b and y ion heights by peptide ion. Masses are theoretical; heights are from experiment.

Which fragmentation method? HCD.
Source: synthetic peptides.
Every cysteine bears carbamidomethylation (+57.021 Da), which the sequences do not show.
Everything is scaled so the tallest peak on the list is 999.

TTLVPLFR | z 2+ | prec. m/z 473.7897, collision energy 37
175.119, 240 [y1] | 203.103, 210 [b2] | 266.666, 90 [y4^2] | 316.187, 80 [b3] | 322.187, 50 [y2] | 435.271, 60 [y3] |
532.324, 999 [y4] | 631.393, 280 [y5] | 744.477, 410 [y6] | 845.524, 30 [y7]

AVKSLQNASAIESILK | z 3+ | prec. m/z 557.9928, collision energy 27
147.113, 222 [y1] | 171.113, 278 [b2] | 187.144, 92 [y3^2] | 260.197, 111 [y2] | 314.195, 74 [b6^2] | 351.723, 92 [y6^2] |
371.216, 407 [b7^2] | 373.281, 37 [y3] | 387.242, 74 [y7^2] | 406.735, 278 [b8^2] | 430.758, 74 [y8^2] | 450.251, 111 [b9^2] |
460.313, 130 [y4] | 485.769, 37 [b10^2] | 499.324, 37 [b5] | 589.356, 426 [y5] | 627.382, 240 [b6] | 702.440, 574 [y6] |
741.425, 240 [b7] | 751.433, 296 [y14^2] | 773.477, 611 [y7] | 812.462, 74 [b8] | 860.509, 999 [y8] | 931.546, 92 [y9] |
970.532, 74 [b10] | 1045.589, 74 [y10]

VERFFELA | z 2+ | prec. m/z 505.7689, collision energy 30
203.139, 190 [y2] | 229.118, 30 [b2] | 340.182, 20 [b5^2] | 385.219, 40 [b3] | 404.703, 70 [b6^2] | 532.288, 30 [b4] |
679.356, 150 [b5] | 782.420, 40 [y6] | 808.399, 999 [b6] | 911.462, 30 [y7] | 921.483, 120 [b7]

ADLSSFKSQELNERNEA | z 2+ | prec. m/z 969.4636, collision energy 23
300.155, 30 [b3] | 489.242, 70 [y4] | 618.284, 40 [y5] | 621.288, 90 [b6] | 659.323, 50 [y11^2] | 732.327, 80 [y6] |
732.857, 70 [y12^2] | 749.383, 60 [b7] | 776.374, 110 [y13^2] | 803.397, 110 [b14^2] | 819.890, 120 [y14^2] | 836.415, 60 [b8] |
860.418, 70 [b15^2] | 876.432, 999 [y15^2] | 924.940, 370 [b16^2] | 933.945, 100 [y16^2] | 964.473, 70 [b9] | 974.454, 60 [y8] |
1093.516, 60 [b10] | 1102.512, 70 [y9] | 1189.544, 310 [y10] | 1206.600, 50 [b11] | 1317.639, 110 [y11] | 1449.686, 30 [b13] |
1464.708, 30 [y12]

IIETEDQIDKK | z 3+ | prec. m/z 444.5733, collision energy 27
138.108, 25 [y2^2] | 147.113, 123 [y1] | 227.175, 234 [b2] | 275.208, 419 [y2] | 316.192, 25 [y5^2] | 356.218, 25 [b3] |
373.706, 49 [y6^2] | 390.235, 160 [y3] | 438.227, 62 [y7^2] | 488.751, 345 [y8^2] | 503.319, 136 [y4] | 553.272, 999 [y9^2] |
609.814, 752 [y10^2] | 631.377, 123 [y5] | 746.404, 197 [y6] | 829.394, 12 [b7] | 875.447, 197 [y7] | 976.495, 271 [y8] |
1105.537, 49 [y9]

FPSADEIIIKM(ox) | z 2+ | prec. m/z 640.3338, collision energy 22
166.053, 420 [y1] | 245.128, 200 [b2] | 294.148, 549 [y2] | 332.160, 70 [b3] | 403.198, 70 [b4] | 407.232, 250 [y3] |
518.225, 70 [b5] | 520.316, 140 [y4] | 557.811, 60 [b10^2] | 566.800, 999 [y10^2] | 633.400, 60 [y5] | 647.267, 60 [b6] |
760.351, 170 [b7] | 762.443, 120 [y6] | 873.435, 340 [b8] | 877.470, 140 [y7] | 948.507, 80 [y8] | 986.519, 460 [b9] |
1035.539, 390 [y9] | 1114.614, 220 [b10] | 1132.592, 40 [y10]